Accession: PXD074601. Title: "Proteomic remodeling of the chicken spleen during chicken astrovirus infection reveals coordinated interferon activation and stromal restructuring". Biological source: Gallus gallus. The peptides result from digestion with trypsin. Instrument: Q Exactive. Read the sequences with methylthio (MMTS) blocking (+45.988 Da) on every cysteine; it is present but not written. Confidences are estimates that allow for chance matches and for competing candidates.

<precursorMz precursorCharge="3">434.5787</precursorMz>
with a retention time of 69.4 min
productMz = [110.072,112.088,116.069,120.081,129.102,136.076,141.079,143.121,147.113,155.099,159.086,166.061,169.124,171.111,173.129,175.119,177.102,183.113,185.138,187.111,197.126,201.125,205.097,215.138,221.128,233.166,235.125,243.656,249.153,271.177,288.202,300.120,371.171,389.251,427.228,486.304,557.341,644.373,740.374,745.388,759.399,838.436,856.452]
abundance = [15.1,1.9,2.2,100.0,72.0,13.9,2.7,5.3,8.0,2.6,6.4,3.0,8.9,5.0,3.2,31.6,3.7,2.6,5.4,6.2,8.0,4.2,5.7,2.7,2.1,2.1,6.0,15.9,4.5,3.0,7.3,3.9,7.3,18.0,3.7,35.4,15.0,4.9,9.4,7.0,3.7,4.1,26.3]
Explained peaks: 120.081 imm F, 486.304 y4, 175.119 y1, 856.452 y8, 389.251 y3, 243.656 y4^2+, 557.341 y5, 197.126 int(TL-H2O), 288.202 y2, 745.388 b7, 205.097 b2, 838.436 y8-H2O, 300.120 int(PSD), 177.102 a2, 759.399 y7, 271.177 y2-NH3, 215.138 int(TL), 112.088 imm R-NH3
ID: FGLKPSDAPTLR
Reliability: 0.99
Other contenders: none in contention
PTMs: none | Monoisotopic mass: 1300.7139 Da | Explained intensity: 59% | Backbone bonds with an ion: 8 of 11 | From protein: protein disulfide-isomerase (PDIA2, A0A1D5PKM6) | Protein positions: 339-350 | Organism: Gallus gallus | Observed mass: 1300.714 Da | Termini: one end was not made by the enzyme | Residues the ladder does not order: F1-G2, L3-K4, S6-D7